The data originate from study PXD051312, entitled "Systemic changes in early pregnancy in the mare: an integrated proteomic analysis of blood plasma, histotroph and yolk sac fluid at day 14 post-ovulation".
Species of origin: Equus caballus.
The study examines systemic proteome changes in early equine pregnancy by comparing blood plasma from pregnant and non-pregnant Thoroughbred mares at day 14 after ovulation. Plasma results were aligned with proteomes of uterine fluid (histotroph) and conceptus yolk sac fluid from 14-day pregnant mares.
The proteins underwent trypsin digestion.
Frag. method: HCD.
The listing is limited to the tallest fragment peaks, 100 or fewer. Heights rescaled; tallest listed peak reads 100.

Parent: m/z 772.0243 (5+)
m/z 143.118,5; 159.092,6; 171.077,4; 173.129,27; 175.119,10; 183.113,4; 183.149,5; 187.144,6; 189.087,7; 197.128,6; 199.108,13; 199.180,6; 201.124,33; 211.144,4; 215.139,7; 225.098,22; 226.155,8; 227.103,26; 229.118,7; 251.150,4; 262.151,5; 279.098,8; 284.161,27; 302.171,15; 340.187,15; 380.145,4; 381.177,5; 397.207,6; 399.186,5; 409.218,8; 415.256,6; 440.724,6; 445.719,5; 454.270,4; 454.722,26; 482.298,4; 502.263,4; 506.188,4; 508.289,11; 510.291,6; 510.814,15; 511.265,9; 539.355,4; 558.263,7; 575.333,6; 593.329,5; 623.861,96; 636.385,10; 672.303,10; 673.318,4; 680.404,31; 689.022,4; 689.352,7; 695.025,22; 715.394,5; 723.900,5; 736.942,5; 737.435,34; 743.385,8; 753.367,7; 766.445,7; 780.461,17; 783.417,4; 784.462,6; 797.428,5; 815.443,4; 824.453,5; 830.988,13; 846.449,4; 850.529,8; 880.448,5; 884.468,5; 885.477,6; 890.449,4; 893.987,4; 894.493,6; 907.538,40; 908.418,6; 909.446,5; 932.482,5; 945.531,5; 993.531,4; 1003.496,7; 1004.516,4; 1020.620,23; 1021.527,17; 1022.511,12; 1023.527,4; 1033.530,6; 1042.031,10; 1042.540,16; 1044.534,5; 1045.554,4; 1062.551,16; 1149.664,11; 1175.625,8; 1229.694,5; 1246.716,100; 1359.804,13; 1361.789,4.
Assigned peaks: y1 +R (175.12), y2 +S (262.15), y3 +F (409.22), y4 +V (508.29), y5 +K (636.39), y6 +T (737.44), y8 +GI (907.54), y8++ (454.27), y9 +L (1020.62), y9++ (510.81), y10 +E (1149.66), y10++ (575.33), y11 +P (1246.72), y11++ (623.86), y12 +L (1359.80), y12++ (680.40), y13++ +I (736.94), y14++ +S (780.46), y15++ +T (830.99), b2 +HS (225.10), b5 +SFV (558.26), b6 +N (672.30), b8++ +VH (454.72), b9 +L (1021.53), b9++ (511.27), b13++ (723.90), b19++ (1042.03), b19+++ (695.03), y11-NH3 (1229.69), b7-H2O (753.37), b8-H2O++ (445.72), b9-H2O (1003.50), b9-H2O++ (502.26), b13-NH3++ (715.39), b15-NH3++ (815.44), b17-H2O++ (893.99), b19-NH3++ (1033.53), a9 (993.53), TS-H2O internal (171.08), LS-CO internal (173.13), LS-H2O internal (183.11), LP-CO internal (183.15), LT-CO internal (187.14), TS internal (189.09), LT-H2O internal (197.13), PE-CO internal (199.11), LS internal (201.12), LP internal (211.14), LT internal (215.14), PK internal (226.16), PE internal (227.10), DL internal (229.12), HL internal (251.15), YD internal (279.10), LTS-H2O internal (284.16), LTS internal (302.17), LPE internal (340.19), TYD internal (380.15), PELG internal (397.21), LTSI internal (415.26), PELGI internal (510.29), PKLSI internal (539.36), b17-H2O++ 13C (894.49), b19++ 13C (1042.54)
Proposed peptide: HSSFVNVHLPKLSISGTYDLTSILPELGITKVFSR
Probability correct: 0.99
Mods: none; Elemental formula: C177H283N45O51; Theoretical neutral mass: 3855.0935 Da; Backbone bonds with an ion: 21 of 34; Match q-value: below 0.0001; Neutral mass: 3855.085 Da; Order not fixed by the main ion series: H1-S2, S3-V5, V7-H8, P10-S13, I14-D19, G28-I29